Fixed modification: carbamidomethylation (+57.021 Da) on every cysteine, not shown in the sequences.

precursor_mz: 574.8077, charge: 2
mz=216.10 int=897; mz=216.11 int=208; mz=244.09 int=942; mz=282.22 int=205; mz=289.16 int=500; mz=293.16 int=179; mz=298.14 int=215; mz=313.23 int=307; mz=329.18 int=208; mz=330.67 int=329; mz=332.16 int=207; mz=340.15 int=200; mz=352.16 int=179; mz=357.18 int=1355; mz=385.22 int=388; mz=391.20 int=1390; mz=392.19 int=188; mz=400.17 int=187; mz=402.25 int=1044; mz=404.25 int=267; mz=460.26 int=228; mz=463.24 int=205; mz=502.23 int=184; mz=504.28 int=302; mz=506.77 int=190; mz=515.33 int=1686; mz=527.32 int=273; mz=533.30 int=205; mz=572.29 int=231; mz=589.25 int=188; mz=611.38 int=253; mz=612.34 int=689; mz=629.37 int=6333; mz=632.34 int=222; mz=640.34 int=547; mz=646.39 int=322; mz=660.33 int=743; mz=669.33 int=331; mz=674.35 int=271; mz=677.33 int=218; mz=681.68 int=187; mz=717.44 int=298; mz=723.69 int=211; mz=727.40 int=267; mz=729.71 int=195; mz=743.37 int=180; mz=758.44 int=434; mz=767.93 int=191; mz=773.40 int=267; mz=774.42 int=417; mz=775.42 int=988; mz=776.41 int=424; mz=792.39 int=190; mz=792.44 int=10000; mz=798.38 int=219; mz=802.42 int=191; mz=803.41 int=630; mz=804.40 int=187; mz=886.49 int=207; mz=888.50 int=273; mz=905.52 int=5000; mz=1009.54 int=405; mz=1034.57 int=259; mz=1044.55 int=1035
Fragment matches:
m/z 289.16: y(2) +NR
m/z 402.25: y(3) +L
m/z 515.33: y(4) +L
m/z 629.37: y(5) +N
m/z 792.44: y(6) +Y
m/z 905.52: y(7) +I
m/z 1034.57: y(8) +E
m/z 244.09: b(2) +NE
m/z 357.18: b(3) +I
m/z 385.22: y(3)-NH3
m/z 612.34: y(5)-NH3
m/z 888.50: y(7)-NH3
m/z 340.15: b(3)-NH3
m/z 502.23: b(4)-H2O
m/z 216.10: a(2)
m/z 329.18: a(3)
m/z 391.20: int. IYN
m/z 504.28: int. IYNL
Best hit: NEIYNLLNR - confident
PTMs: none
Chemical formula: C50H81N15O16
Theoretical neutral mass: 1147.5986 Da
Mass error: +2.0 ppm
Share of listed intensity explained: 69%
Bond coverage: 7 of 8
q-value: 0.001
Neutral mass: 1147.601 Da

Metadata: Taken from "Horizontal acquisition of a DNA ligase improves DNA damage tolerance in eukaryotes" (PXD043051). The sample was sourced from Adineta vaga. Recorded for this sample: material: whole animal soluble protein extract. The enzyme used for digestion was trypsin. What were the spectra measured on? timsTOF Pro.